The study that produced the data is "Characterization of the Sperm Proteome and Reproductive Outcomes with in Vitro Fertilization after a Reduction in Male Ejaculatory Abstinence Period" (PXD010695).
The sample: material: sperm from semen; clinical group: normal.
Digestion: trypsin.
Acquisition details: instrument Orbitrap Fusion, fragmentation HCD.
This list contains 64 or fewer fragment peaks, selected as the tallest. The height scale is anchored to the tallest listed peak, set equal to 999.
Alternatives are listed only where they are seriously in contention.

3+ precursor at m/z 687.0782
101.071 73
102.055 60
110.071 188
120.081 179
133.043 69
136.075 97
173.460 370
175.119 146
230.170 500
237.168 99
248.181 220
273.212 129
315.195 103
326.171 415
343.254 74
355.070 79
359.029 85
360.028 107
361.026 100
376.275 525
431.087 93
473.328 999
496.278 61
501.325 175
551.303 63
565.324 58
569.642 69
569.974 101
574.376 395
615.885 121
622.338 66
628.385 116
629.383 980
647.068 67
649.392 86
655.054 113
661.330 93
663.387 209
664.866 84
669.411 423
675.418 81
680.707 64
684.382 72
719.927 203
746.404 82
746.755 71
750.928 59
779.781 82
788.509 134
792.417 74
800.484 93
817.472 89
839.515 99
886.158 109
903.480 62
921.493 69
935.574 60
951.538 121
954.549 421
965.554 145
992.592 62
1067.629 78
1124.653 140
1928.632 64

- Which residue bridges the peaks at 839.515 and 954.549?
  The observed gap, 115.034, agrees with the residue mass of aspartate (D), 115.027.

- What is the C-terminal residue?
  That is lysine (K).

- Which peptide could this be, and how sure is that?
  (tmt)-ATVQPLDLGFTITPK(tmt)
ID confidence: 0.99
Not ruled out: none in contention

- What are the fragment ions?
  Imm-Q 101.07, Imm-F 120.08, intact tag 230.17, y2²⁺ 237.17, a1 273.21, internal PLD 326.17, y1 376.28, y2 473.33, internal PLDLG 496.28, b3 501.33, y3 574.38, b4 629.38, y5 788.51, b6 839.52, y6 935.57, b7 954.55, y7 992.59, b8 1067.63, b9 1124.65

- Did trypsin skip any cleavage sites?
  Missed sites: 0.

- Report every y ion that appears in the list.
  y1, y2, y3, y5, y6 and y7.